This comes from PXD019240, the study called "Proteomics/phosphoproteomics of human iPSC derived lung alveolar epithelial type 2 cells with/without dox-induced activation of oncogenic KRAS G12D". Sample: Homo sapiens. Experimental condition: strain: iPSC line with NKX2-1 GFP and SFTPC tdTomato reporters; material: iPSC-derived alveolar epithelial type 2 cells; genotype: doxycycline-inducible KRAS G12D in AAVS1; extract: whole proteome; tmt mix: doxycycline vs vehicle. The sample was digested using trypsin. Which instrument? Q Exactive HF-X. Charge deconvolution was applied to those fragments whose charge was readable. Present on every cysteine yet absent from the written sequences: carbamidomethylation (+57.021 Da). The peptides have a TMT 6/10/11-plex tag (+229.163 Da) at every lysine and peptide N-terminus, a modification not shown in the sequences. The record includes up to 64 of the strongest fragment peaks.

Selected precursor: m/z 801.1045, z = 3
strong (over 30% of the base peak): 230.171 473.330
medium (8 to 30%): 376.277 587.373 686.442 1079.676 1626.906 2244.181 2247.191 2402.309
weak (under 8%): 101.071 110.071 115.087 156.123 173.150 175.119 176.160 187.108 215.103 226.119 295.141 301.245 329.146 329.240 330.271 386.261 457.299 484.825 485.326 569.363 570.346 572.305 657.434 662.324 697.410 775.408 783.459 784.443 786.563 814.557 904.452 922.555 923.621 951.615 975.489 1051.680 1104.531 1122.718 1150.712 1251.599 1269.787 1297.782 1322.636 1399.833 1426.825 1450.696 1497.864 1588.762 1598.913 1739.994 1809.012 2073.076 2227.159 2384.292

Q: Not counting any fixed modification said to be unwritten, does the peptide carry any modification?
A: No, none.

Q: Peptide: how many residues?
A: The peptide has 17 residues.

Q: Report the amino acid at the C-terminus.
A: That is arginine (R).

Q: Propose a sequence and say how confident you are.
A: VQKHQAFEAELSANQSR 99%

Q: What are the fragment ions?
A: {"imm(Q)": 101.071, "imm(H)": 110.071, "y(1)": 175.119, "intact tag": 230.171, "a(1)": 301.245, "b(1)": 329.240, "b(2)": 457.299, "y(6)": 662.324, "y(7)": 775.408, "a(3)": 786.563, "b(3)": 814.557, "y(8)": 904.452, "a(4)": 923.621, "b(4)": 951.615, "y(9)": 975.489, "a(5)": 1051.680, "b(5)": 1079.676, "y(10)": 1104.531, "a(6)": 1122.718, "b(6)": 1150.712, "y(11)": 1251.599, "a(7)": 1269.787, "b(7)": 1297.782, "y(12)": 1322.636, "b(8)": 1426.825, "y(13)": 1450.696, "b(9)": 1497.864, "a(10)": 1598.913, "b(10)": 1626.906, "b(11)": 1739.994, "b(12)-H2O": 1809.012, "y(16)": 2073.076}

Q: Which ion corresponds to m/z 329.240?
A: The annotation at m/z 329.240 is b(1), which stands for the first residue (V), charge 1+.

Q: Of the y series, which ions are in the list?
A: y1, y6, y7, y8, y9, y10, y11, y12, y13 and y16.

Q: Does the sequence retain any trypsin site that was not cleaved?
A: The chain stayed uncut after K3, which makes 1.

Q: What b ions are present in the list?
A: b1, b2, b3, b4, b5, b6, b7, b8, b9, b10 and b11.